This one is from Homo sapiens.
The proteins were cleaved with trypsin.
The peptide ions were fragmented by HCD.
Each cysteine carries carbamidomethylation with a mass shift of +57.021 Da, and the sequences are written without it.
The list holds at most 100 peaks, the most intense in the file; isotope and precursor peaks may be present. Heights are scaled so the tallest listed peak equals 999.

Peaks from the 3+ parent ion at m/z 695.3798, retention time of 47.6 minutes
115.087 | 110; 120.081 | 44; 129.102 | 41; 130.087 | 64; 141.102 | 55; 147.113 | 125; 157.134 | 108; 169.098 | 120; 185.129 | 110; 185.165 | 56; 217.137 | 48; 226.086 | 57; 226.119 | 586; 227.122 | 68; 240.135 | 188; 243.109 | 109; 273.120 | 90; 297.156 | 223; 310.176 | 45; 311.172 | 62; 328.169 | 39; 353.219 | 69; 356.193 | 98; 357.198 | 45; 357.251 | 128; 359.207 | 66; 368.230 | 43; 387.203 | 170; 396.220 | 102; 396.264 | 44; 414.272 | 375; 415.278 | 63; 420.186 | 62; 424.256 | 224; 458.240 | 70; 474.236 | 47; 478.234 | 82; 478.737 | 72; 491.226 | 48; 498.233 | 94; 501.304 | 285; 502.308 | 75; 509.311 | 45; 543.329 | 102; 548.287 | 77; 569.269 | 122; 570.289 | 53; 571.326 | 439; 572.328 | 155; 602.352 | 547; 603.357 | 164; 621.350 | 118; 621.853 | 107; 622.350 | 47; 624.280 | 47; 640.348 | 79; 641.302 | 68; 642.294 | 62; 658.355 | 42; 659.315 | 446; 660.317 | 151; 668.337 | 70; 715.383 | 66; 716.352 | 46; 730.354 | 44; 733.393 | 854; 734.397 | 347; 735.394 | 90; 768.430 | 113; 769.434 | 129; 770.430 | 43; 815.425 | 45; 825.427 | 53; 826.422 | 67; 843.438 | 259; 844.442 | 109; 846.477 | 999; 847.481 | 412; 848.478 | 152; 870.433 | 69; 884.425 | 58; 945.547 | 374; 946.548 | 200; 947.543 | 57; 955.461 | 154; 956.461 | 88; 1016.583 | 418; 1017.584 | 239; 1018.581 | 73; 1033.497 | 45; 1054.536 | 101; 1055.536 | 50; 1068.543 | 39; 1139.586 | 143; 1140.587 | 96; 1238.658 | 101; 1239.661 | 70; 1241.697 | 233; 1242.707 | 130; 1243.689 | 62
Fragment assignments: y1 +K at 147.113, y3 +PL at 357.251, y4 +G at 414.272, y5 +S at 501.304, y6 +T at 602.352, y7 +M at 733.393, y8 +I at 846.477, y9 +V at 945.547, y10 +A at 1016.583, y12 +PQ at 1241.697, y12++ at 621.350, b2 +IA at 185.129, b4 +PA at 353.219, b5 +A at 424.256, b6 +F at 571.326, b7 +S at 658.355, b8 +G at 715.383, b9 +Q at 843.438, b11 +PQ at 1068.543, b12 +A at 1139.586, b13 +V at 1238.658, y1-H2O at 129.102, y1-NH3 at 130.087, y4-H2O at 396.264, b7-H2O at 640.348, b9-H2O at 825.427, a2 at 157.134, a6 at 543.329, internal AP-CO at 141.102, internal AP at 169.098, internal QP at 226.119, internal APA at 240.135, internal SGQ at 273.120, internal PQA at 297.156, internal APAA at 311.172, internal PAAF at 387.203, internal FSGQ at 420.186, internal PAAFS at 474.236, internal PQAVI at 509.311, F immonium at 120.081, internal QP iso1 at 227.122, y4 iso1 at 415.278, y5 iso1 at 502.308, b6 iso1 at 572.328, y6 iso1 at 603.357, y12++ iso1 at 621.853, y12++ iso2 at 622.350, y7 iso1 at 734.397, y7 iso2 at 735.394, b9 iso1 at 844.442, y8 iso1 at 847.481, y8 iso2 at 848.478, y9 iso1 at 946.548, y9 iso2 at 947.543, y10 iso1 at 1017.584, y10 iso2 at 1018.581, b12 iso1 at 1140.587, b13 iso1 at 1239.661, y12 iso1 at 1242.707
Suggested sequence: IAPAAFSGQPQAVIMTSGPLK
Assignment confidence: 99%
Alternatives: n/a
PTMs: none; Theoretical neutral mass: 2083.1136 Da; Source protein: MLX-interacting protein (MLXIP, Q9HAP2); Position in protein: 575-595; Residues whose order the peaks leave open: I1-A2, P3-A4, P10-Q11, P19-L20